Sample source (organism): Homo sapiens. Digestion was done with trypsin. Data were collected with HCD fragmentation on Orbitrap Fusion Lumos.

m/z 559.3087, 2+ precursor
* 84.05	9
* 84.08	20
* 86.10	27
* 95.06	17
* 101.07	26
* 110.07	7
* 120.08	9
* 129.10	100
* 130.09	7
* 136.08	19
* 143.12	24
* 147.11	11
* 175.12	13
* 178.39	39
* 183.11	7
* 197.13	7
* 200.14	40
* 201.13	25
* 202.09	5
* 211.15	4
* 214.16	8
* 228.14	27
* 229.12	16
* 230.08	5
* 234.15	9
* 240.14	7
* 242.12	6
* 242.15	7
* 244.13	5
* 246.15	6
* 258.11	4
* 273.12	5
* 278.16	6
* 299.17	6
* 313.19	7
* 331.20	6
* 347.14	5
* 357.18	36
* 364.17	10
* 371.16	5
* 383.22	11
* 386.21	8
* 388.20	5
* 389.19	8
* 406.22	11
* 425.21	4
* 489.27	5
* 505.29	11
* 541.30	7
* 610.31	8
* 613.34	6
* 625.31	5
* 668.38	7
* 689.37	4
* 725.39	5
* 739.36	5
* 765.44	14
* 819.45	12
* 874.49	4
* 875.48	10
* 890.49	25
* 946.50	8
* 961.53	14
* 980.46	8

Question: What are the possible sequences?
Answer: (+57.02)-VAASNIVQMK 0.85

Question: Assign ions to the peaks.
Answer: imm. Q-NH3 (84.05) | imm. K-NH3 (84.08) | imm. L/I (86.10) | imm. Q (101.07) | a1+ (129.10) | y1-NH3+ (130.09) | y1+ (147.11) | a2+ (200.14) | b2+ (228.14) | int ASN (273.12) | y2+ (278.16) | b3+ (299.17) | b4+ (386.21) | y3-H2O+ (388.20) | y3-NH3+ (389.19) | y3+ (406.22) | y4+ (505.29) | b6+ (613.34) | y7+ (819.45) | y8+ (890.49) | y9+ (961.53)